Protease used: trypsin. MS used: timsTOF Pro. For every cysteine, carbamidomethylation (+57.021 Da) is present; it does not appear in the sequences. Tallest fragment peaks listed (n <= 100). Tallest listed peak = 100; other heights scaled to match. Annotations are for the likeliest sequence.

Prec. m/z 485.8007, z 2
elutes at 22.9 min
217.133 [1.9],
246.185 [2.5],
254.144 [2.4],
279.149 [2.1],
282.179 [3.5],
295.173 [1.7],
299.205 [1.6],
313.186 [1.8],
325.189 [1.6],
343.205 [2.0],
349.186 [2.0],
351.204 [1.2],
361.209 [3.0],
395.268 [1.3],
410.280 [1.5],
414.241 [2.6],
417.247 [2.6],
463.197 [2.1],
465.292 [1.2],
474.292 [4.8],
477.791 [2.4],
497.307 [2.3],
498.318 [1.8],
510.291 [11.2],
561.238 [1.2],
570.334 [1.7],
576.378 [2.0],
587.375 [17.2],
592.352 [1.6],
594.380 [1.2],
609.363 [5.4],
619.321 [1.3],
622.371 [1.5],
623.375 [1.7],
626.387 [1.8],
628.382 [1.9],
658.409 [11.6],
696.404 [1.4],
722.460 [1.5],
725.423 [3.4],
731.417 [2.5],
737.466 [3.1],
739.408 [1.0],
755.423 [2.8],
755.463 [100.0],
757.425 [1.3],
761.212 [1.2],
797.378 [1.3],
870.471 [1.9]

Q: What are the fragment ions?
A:
  246.185 y2 +VK
  361.209 y3 +D
  474.292 y4 +I
  587.375 y5 +I
  658.409 y6 +A
  755.463 y7 +P
  313.186 b3 +SKP
  497.307 b5 +AI
  725.423 b7 +ID
  737.466 y7-H2O
  295.173 b3-H2O
  282.179 PAI internal
  510.291 PAIID internal
  609.363 PAIIDV internal

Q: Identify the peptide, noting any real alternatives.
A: SKPAIIDVK
Posterior probability: 99%

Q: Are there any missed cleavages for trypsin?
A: None present.

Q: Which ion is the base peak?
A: What appears at m/z 755.463 is y7, namely the last 7 residues (PAIIDVK), charge 1+.